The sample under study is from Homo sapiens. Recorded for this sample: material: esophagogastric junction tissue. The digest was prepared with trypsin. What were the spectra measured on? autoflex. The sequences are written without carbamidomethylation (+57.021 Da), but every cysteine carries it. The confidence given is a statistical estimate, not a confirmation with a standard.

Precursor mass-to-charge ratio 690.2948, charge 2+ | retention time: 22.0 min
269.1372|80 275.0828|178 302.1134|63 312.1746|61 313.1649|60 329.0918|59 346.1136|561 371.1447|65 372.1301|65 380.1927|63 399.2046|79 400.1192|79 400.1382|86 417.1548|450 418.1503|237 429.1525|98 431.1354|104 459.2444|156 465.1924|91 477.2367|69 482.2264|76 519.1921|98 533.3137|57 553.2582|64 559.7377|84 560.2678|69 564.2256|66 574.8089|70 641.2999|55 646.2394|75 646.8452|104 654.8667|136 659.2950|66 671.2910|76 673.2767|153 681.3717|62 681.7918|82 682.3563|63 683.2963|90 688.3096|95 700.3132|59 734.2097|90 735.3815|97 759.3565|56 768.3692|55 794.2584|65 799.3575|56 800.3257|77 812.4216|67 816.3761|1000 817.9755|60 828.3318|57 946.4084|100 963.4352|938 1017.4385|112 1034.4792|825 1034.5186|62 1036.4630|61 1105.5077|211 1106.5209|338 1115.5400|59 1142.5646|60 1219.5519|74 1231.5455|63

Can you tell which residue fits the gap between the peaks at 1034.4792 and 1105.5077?
The difference is 71.0285, which corresponds to alanine (A), residue mass 71.0371.

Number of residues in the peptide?
The peptide has 12 residues.

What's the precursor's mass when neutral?
1378.575 Da, from (m/z − 1.00728) × 2.

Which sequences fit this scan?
{"CNAAFGANDFHR": 0.99}

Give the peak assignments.
275.0828 [b2]; 312.1746 [y2]; 329.0918 [b3-NH3]; 346.1136 [b3]; 417.1548 [b4]; 459.2444 [y3]; 482.2264 [y8^2+]; 553.2582 [y10^2+]; 564.2256 [b5]; 671.2910 [y5-NH3]; 681.7918 [prec-NH3^2+]; 688.3096 [y5]; 759.3565 [y6]; 799.3575 [y7-NH3]; 816.3761 [y7]; 946.4084 [y8-NH3]; 963.4352 [y8]; 1017.4385 [y9-NH3]; 1034.4792 [y9]; 1105.5077 [y10]; 1219.5519 [y11]

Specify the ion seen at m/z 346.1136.
Assignment for m/z 346.1136: b3, i.e. the first 3 residues (CNA), charge 1+.

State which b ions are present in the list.
b2, b3, b4 and b5.

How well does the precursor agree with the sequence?
-6.2 ppm, based on a calculated m/z of 690.2991.